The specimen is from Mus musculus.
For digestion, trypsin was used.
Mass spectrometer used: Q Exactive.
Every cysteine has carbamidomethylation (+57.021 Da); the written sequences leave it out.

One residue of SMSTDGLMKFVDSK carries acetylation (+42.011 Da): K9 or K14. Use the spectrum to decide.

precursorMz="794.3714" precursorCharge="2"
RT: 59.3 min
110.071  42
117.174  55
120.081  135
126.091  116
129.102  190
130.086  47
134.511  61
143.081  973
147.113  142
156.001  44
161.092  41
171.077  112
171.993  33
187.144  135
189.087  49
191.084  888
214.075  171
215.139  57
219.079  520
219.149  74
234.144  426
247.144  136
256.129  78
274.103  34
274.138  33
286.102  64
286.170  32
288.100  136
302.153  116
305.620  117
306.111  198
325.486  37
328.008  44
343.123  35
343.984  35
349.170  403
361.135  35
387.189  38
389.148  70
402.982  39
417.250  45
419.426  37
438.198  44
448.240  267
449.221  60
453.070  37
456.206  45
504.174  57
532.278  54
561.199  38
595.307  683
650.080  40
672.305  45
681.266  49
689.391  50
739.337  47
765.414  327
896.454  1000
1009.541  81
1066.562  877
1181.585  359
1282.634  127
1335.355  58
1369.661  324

K9 accounts for y2 at 234.144, y3 at 349.170 and y5 at 595.307, which K14 cannot do. Site: K9. Peptide: SMSTDGLMK[+42.0106]FVDSK.

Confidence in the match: firm
Ions assigned: {"y7": 896.45, "a2": 191.08, "y9": 1066.56, "y5": 595.31, "b2": 219.08, "y2": 234.14, "y3": 349.17, "y10": 1181.59, "y6": 765.41, "y12": 1369.66, "y4": 448.24, "b3": 306.11, "y1-H2O": 129.10, "y1": 147.11, "internal FV": 247.14, "b3-H2O": 288.10, "imm F": 120.08, "y11": 1282.63, "imm K(ac)-NH3": 126.09, "internal MK[+42.0106]": 302.15, "internal ST-H2O": 171.08, "y8": 1009.54, "internal FV-CO": 219.15, "b4-H2O": 389.15, "internal MK[+42.0106]F": 449.22, "b5-H2O": 504.17, "internal K[+42.0106]FVD": 532.28, "internal ST": 189.09, "y1-NH3": 130.09, "internal K[+42.0106]FV": 417.25, "internal ST-CO": 161.09, "b6-H2O": 561.20, "internal TDGL": 387.19, "internal STDG": 361.14, "internal TDG": 274.10}